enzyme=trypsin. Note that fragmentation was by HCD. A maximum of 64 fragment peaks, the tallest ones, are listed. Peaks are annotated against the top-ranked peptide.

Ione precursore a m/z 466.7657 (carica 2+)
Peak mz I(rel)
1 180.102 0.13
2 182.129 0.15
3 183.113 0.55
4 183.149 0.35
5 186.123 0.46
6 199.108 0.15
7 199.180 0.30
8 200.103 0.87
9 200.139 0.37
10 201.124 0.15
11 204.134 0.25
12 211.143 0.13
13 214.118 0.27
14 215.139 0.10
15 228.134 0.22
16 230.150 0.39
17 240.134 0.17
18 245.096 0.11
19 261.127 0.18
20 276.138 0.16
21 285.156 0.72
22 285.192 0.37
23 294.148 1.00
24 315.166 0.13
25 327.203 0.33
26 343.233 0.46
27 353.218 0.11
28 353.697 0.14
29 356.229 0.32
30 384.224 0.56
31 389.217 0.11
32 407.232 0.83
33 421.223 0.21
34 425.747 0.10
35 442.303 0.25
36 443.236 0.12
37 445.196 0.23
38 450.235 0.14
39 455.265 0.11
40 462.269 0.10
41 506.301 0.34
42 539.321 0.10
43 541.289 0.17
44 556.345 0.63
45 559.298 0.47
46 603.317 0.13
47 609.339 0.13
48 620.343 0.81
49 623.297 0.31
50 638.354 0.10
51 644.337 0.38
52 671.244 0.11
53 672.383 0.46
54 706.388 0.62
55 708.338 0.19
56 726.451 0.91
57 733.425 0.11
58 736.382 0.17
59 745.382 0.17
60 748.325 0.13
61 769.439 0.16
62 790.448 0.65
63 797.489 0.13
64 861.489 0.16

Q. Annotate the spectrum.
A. 294.148 [y2], 407.232 [y3], 506.301 [y4], 620.343 [y5], 733.425 [y6], 790.448 [y7], 861.489 [y8], 200.103 [b3], 230.150 [y2-CH4SO], 276.138 [y2-H2O], 343.233 [y3-CH4SO], 442.303 [y4-CH4SO], 556.345 [y5-CH4SO], 603.317 [y5-NH3], 726.451 [y7-CH4SO], 797.489 [y8-CH4SO], 285.156 [int(GIN)], 327.203 [int(INV)], 384.224 [int(GINV)]

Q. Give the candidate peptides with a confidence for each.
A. AAGINVLM(ox)K (confidence 0.99)

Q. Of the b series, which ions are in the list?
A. b3.